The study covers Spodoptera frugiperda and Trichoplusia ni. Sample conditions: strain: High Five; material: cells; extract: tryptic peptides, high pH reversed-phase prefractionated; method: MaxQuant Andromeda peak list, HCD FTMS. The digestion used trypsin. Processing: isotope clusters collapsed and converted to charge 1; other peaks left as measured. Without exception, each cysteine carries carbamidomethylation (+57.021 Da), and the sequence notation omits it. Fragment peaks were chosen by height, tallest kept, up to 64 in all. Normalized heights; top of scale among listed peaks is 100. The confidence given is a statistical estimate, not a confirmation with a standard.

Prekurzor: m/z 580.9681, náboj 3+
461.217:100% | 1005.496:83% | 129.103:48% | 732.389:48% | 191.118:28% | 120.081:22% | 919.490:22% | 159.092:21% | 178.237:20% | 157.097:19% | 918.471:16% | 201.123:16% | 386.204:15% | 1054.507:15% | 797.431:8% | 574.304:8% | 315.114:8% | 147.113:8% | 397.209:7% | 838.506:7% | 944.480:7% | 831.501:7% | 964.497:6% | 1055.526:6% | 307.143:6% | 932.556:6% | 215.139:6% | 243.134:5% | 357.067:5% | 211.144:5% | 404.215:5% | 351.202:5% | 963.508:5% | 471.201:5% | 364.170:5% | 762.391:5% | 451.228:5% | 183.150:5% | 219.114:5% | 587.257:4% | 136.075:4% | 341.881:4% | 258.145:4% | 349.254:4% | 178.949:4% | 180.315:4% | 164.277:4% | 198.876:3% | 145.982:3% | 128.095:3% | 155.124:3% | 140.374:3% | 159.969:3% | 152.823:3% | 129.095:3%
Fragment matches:
Imm-F: 120.081
y1-H2O+: 129.103
y1+: 147.113
a2+: 191.118
b2+: 219.114
y2+: 307.143
internal-PGC: 315.114
y3+: 364.170
y4+: 461.217
y5+: 574.304
b7+: 797.431
y8+: 944.480
b9+: 1054.507
ID: AFLLHNTPCILPGCK
Assignment confidence: 0.99
Molecular formula: C78H125N21O20S2 | Error: -1.5 ppm | Share of listed intensity explained: 39% | Backbone bonds with an ion: 8 of 14 | Precursor neutral mass: 1739.882 Da | Residues whose order the peaks leave open: A1-F2, L3-T7, P8-C9